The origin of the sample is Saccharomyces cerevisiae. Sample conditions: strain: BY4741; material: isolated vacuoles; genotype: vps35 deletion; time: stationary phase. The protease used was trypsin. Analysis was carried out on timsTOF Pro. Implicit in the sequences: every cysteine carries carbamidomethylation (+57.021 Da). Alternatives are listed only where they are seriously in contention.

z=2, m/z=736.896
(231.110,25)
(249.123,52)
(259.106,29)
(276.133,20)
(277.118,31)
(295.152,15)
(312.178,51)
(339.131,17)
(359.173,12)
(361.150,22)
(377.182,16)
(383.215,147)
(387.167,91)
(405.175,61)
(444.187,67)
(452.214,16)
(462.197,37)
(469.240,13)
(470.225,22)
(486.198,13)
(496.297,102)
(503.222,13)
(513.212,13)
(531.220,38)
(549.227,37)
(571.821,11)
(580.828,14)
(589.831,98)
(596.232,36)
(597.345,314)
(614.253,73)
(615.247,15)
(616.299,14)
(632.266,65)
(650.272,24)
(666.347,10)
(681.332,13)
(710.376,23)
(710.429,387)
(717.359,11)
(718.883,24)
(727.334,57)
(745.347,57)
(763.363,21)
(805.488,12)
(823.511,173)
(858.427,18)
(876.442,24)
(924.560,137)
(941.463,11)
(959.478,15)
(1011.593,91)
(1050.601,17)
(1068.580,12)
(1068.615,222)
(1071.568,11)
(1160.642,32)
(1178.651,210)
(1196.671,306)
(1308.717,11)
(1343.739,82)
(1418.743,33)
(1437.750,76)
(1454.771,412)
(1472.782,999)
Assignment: EFQGSTILTIAHR - almost certain
Modifications: none; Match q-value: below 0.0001; Observed mass: 1471.777 Da
Fragment ions:
m/z 249.123: a2
m/z 259.106: b2-H2O
m/z 276.133: int(FQ)
m/z 277.118: b2
m/z 295.152: y2-NH3
m/z 312.178: y2
m/z 377.182: a3
m/z 383.215: y3
m/z 387.167: b3-H2O
m/z 405.175: b3
m/z 444.187: b4-H2O
m/z 462.197: b4
m/z 496.297: y4
m/z 531.220: b5-H2O
m/z 549.227: b5
m/z 589.831: y11-H2O^2+
m/z 597.345: y5
m/z 632.266: b6-H2O
m/z 650.272: b6
m/z 710.429: y6
m/z 745.347: b7-H2O
m/z 763.363: b7
m/z 823.511: y7
m/z 858.427: b8-H2O
m/z 876.442: b8
m/z 924.560: y8
m/z 959.478: b9-H2O
m/z 1011.593: y9
m/z 1050.601: y10-H2O
m/z 1068.615: y10
m/z 1178.651: y11-H2O
m/z 1196.671: y11
m/z 1343.739: y12
m/z 1472.782: parent